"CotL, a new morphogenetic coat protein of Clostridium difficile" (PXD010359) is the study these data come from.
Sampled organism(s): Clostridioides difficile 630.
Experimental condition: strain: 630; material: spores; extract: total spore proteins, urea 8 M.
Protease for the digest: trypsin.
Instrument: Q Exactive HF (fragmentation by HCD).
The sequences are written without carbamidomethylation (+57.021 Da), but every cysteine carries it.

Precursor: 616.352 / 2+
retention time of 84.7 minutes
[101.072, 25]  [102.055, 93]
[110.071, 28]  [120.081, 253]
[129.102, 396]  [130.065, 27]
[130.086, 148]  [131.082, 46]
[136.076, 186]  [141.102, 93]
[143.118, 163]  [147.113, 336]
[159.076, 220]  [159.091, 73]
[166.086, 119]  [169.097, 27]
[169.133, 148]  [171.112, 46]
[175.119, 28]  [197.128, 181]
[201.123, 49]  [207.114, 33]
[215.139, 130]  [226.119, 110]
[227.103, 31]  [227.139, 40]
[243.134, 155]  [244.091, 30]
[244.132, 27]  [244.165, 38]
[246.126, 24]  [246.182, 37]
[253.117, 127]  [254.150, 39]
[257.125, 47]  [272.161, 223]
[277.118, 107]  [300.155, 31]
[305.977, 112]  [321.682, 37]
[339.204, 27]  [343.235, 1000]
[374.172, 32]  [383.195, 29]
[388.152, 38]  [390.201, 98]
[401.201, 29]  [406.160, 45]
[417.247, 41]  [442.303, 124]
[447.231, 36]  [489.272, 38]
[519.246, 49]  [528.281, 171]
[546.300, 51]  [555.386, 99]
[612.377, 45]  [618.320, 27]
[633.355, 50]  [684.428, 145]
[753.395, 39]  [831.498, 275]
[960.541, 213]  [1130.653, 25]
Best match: TGLEFELVPVK (almost certain)
Theoretical neutral mass: 1230.6860 Da | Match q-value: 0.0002 | Protein match: Diguanylate kinase signaling protein (CD630_07070, Q189Q1) | Location: 318-328 | Order not shown by the fragments: none
Peak labels: 102.055: immonium E; 120.081: immonium F; 129.102: y1-H2O; 130.086: y1-NH3; 131.082: a2; 143.118: internal-GL-CO; 147.113: y1; 159.076: b2; 169.133: internal-VP-CO; 171.112: internal-GL; 197.128: internal-VP; 215.139: internal-LE-CO; 243.134: internal-LE; 244.165: a3; 246.182: y2; 254.150: b3-H2O; 272.161: b3; 277.118: internal-EF; 300.155: internal-GLE; 343.235: y3; 383.195: b4-H2O; 388.152: internal-EFE-H2O; 390.201: internal-LEF; 401.201: b4; 406.160: internal-EFE; 442.303: y4; 489.272: internal-FELV; 519.246: internal-LEFE; 555.386: y5; 684.428: y6; 831.498: y7; 960.541: y8; 1130.653: y10